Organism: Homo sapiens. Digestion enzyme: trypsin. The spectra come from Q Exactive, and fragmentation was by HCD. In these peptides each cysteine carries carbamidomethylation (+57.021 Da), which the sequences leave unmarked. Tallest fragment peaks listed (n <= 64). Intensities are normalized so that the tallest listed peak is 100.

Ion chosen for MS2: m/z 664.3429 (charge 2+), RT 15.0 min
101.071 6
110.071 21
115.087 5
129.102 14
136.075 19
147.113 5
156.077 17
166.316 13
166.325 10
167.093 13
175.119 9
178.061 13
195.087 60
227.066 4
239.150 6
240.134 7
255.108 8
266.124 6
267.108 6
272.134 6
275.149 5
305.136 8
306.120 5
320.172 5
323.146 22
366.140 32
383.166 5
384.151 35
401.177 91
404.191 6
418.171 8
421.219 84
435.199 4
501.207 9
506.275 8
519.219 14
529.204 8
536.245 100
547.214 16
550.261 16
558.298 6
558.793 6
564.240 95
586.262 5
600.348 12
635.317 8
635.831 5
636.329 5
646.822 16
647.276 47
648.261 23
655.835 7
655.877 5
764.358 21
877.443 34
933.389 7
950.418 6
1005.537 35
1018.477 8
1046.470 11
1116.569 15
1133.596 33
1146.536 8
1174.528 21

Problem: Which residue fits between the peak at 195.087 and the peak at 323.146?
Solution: gap=128.059; residue=glutamine (Q); residue mass=128.059

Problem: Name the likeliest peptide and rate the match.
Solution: GHQKLEEMVTR
Est. probability: 0.99

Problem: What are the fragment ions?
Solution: 195.09: b2 | 1005.54: y8 | 877.44: y7 | 1133.60: y9 | 323.15: b3 | 110.07: immonium H | 764.36: y6 | 1116.57: y9-NH3 | 167.09: a2 | 175.12: y1 | 506.28: y4 | 635.32: y5 | 305.14: b3-H2O | 655.84: parent-NH3^2 | 558.79: y9-NH3^2 | 558.30: y9-H2O^2 | 101.07: immonium Q | 636.33: y10^2 M+1 | 306.12: b3-NH3 | 635.83: y10^2